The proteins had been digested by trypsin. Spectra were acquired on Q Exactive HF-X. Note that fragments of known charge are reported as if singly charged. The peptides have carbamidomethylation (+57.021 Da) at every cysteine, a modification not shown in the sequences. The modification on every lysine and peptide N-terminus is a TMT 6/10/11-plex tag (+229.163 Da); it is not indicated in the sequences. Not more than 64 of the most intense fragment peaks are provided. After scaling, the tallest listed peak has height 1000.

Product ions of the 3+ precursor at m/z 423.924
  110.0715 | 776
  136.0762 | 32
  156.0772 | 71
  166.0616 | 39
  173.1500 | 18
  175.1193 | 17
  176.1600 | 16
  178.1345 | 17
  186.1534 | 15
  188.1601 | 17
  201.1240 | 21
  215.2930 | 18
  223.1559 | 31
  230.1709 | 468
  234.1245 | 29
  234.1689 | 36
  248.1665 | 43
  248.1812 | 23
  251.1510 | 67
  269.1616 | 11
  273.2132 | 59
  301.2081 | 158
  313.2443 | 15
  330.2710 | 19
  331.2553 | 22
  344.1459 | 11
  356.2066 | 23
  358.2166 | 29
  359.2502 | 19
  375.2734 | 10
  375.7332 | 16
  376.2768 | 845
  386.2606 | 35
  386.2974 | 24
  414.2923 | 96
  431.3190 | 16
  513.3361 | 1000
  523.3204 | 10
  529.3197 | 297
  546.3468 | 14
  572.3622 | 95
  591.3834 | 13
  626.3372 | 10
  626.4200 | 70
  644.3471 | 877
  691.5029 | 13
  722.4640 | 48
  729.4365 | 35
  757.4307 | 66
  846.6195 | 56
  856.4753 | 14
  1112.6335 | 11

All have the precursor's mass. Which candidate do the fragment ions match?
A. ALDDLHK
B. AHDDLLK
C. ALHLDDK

A: ALDDLHK. The counts of b and y ions that match are 9 for A, 2 for B and 4 for C.

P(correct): 99%
Fragment matches:
  110.0715 immonium H
  223.1559 int. LH-28
  230.1709 tag ion
  251.1510 int. LH
  273.2132 a1
  301.2081 b1
  344.1459 int. LDD
  359.2502 y1-17
  376.2768 y1
  386.2974 a2
  414.2923 b2
  513.3361 y2
  529.3197 b3
  626.3372 b4-18
  626.4200 y3
  644.3471 b4
  729.4365 a5
  757.4307 b5
  856.4753 y5